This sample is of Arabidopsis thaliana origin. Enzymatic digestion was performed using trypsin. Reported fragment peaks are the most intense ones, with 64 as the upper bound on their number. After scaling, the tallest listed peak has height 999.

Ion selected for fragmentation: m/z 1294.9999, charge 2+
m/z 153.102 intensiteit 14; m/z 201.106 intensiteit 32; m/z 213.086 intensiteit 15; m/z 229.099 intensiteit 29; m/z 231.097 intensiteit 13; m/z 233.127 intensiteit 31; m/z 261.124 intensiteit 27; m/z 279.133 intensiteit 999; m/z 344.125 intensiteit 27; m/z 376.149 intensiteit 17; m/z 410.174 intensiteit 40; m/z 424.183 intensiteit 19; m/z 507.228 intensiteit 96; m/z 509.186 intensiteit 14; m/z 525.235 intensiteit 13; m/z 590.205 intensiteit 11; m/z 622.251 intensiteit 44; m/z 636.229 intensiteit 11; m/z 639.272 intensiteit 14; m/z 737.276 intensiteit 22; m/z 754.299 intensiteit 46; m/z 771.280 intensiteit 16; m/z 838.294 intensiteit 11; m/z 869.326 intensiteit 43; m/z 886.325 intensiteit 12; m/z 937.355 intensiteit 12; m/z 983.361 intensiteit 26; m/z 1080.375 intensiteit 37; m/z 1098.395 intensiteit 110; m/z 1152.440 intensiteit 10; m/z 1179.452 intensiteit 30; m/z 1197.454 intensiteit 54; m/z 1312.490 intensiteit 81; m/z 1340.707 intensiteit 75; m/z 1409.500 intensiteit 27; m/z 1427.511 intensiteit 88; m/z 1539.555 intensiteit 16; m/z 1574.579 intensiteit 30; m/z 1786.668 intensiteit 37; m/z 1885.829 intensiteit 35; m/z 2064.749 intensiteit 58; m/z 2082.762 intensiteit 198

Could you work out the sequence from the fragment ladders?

The neutral mass of the precursor (m/z 1294.9999, 2+) is 2587.985 Da.

y ions: C-terminus first, starting mass water plus a proton (19.018):
y2 279.133: +260.115 = a mass that would fit L/I + M(+15.99), or P + Y
y3 410.174: +131.041 = M
y4 507.228: +97.054 = P
y5 622.251: +115.023 = D
y? 2064.749: +1442.498 = a gap, not read here
Final y -> MH+: 524.24 = a gap, not read here

Beginning at a proton (1.007), read the b ions from the N-terminus:
b2 261.124: +260.117 = a mass that would fit L/I + M(+15.99), or P + Y
b3 424.183: +163.059 = Y
b4 525.235: +101.052 = T
b5 639.272: +114.037 = N
b6 754.299: +115.027 = D
b7 869.326: +115.027 = D
b8 983.361: +114.035 = N
b9 1098.395: +115.034 = D
b10 1197.454: +99.059 = V
b11 1312.490: +115.036 = D
b12 1427.511: +115.021 = D
b13 1574.579: +147.068 = F
b? 2082.762: +508.183 = a gap, not read here

The complement of y 622.251 lies 393.17 from b 1574.579: a gap, not read here

Together the steps give {260.117}YTNDDNDVDDF{393.17}DPM{260.115}, with each open stretch written as its mass.

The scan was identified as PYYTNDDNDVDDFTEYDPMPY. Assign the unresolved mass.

The gap of 260.117 is PY, calculated 260.116.
The gap of 393.17 is TEY, calculated 393.154.
The gap of 260.115 is PY, calculated 260.116.
Calculated mass 2587.985 Da; observed 2587.985 Da.

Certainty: 99%
Peak annotations: int(PM-28) = 201.106 | int(DP) = 213.086 | int(PM) = 229.099 | int(TE) = 231.097 | a2 = 233.127 | b2 = 261.124 | y2 = 279.133 | int(DPM) = 344.125 | int(YDP) = 376.149 | y3 = 410.174 | b3 = 424.183 | y4 = 507.228 | int(TEYD) = 509.186 | b4 = 525.235 | y5 = 622.251 | b5 = 639.272 | b6-17 = 737.276 | b6 = 754.299 | b7 = 869.326 | b8 = 983.361 | b9-18 = 1080.375 | b9 = 1098.395 | b10-18 = 1179.452 | b10 = 1197.454 | b11 = 1312.490 | b12-18 = 1409.500 | b12 = 1427.511 | b13 = 1574.579 | b15-18 = 1786.668 | y17 = 2064.749 | b17 = 2082.762